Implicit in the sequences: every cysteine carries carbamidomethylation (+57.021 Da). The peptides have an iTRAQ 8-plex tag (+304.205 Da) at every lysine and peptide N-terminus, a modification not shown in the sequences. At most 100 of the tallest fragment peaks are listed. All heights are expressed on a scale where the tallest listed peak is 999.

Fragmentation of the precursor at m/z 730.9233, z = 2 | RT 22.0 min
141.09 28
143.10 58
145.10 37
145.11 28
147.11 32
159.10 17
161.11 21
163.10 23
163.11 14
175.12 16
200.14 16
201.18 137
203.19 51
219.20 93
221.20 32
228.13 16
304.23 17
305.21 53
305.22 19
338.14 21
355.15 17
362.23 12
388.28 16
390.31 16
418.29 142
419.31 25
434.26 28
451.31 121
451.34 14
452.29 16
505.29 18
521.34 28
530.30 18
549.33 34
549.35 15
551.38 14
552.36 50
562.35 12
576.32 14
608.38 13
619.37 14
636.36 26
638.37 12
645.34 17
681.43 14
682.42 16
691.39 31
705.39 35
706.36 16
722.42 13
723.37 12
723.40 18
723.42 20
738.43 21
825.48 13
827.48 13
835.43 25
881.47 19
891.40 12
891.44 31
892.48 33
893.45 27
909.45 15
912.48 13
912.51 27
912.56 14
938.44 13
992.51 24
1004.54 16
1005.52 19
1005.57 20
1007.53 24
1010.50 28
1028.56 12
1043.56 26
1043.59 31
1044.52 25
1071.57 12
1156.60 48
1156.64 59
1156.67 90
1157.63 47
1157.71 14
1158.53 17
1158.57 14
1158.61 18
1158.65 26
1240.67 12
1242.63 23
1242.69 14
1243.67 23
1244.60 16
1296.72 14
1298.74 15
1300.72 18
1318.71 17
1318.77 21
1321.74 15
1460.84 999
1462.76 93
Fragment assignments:
- 390.31: a1+
- 418.29: b1+
- 451.31: y1+
- 521.34: a2+
- 549.33: b2+
- 552.36: y2+
- 608.38: a3+
- 636.36: b3+
- 705.39: b4-H2O+
- 722.42: p-NH3++
- 723.40: b4+
- 738.43: y3+
- 825.48: y4+
- 912.51: y5+
- 992.51: b6-H2O+
- 1043.56: y6+
- 1460.84: p+
Call: LMSSWTK
Confidence in the match: near certain, 99%
Mass error: +0.1 ppm
Share of listed intensity explained: 43%
Bond coverage: 6 of 6
Measured neutral mass: 1459.832 Da

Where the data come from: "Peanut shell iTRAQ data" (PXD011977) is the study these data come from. The sample was prepared from Arachis hypogaea. Experimental condition: run type: fraction series; material: shell; extract: high-pH reversed-phase peptide fraction; itraq channels: mixed treatment conditions. The sample was digested using trypsin. Measured on TripleTOF 5600.